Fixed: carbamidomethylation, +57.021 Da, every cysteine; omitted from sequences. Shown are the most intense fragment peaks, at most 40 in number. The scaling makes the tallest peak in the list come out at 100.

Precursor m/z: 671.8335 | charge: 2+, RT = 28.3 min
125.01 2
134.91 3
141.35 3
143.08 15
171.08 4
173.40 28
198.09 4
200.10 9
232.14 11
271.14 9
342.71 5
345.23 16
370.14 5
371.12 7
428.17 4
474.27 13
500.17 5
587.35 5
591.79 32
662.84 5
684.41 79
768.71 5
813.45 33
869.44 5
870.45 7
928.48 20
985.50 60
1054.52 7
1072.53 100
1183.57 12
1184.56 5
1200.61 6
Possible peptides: {"AAQSGDEPIELGR": "firm, 99%"}
Mods: none; Elemental formula: C55H91N17O22; Calculated monoisotopic mass: 1341.6525 Da; Matched intensity: 79%; Bonds covered: 9 of 12; Protein match: Porphobilinogen deaminase (hemC, A0A0D8FWX1); Taxon: Ferrimicrobium acidiphilum; Observed mass: 1341.652 Da; Order not fixed by the main ion series: P8-I9, G12-R13
Annotation: 143.08 is b2 | 200.10 is int. AQ | 232.14 is y2 | 271.14 is b3 | 342.71 is y6²⁺ | 345.23 is y3 | 474.27 is y4 | 591.79 is y11-H2O²⁺ | 662.84 is prec-H2O²⁺ | 684.41 is y6 | 813.45 is y7 | 928.48 is y8 | 985.50 is y9 | 1054.52 is y10-H2O | 1072.53 is y10

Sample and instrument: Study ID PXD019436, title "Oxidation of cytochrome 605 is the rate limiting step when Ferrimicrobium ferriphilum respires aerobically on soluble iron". The sample under study is from Ferrimicrobium acidiphilum DSM 19497. Experimental condition: run type: fraction series; strain: DSM 19497; material: cells; fraction: basic reverse phase fraction 02. Proteins were cut into peptides with trypsin. Acquired on Orbitrap Fusion with HCD.